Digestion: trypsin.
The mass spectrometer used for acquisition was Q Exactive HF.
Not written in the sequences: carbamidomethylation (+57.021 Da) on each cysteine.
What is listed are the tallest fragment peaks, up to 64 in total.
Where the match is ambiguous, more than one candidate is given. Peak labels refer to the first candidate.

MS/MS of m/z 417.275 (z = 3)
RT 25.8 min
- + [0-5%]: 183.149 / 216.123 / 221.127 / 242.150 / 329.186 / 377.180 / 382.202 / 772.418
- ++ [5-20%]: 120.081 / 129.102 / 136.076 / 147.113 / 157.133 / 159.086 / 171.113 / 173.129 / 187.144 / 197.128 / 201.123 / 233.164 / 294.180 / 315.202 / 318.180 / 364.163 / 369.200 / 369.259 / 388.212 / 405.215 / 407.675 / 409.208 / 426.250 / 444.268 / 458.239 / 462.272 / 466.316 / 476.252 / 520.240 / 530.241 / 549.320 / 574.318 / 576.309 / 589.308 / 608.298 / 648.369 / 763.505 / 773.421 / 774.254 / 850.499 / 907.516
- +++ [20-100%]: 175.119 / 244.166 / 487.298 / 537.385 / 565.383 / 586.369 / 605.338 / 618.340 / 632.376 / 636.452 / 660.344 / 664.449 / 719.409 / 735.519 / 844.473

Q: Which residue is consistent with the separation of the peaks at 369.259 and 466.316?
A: Measured gap 97.057 versus residue mass 97.053: a match to proline (P).

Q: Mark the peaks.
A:
175.119: y_1
369.259: b_3
466.316: b_4
487.298: y_4
537.385: a_5
565.383: b_5
586.369: y_5
636.452: a_6
664.449: b_6
735.519: a_7
763.505: b_7

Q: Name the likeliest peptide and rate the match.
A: VIRPVVVALQR
Est. probability: 99%

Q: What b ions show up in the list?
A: b3, b4, b5, b6 and b7.

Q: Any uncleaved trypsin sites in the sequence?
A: No missed cleavages.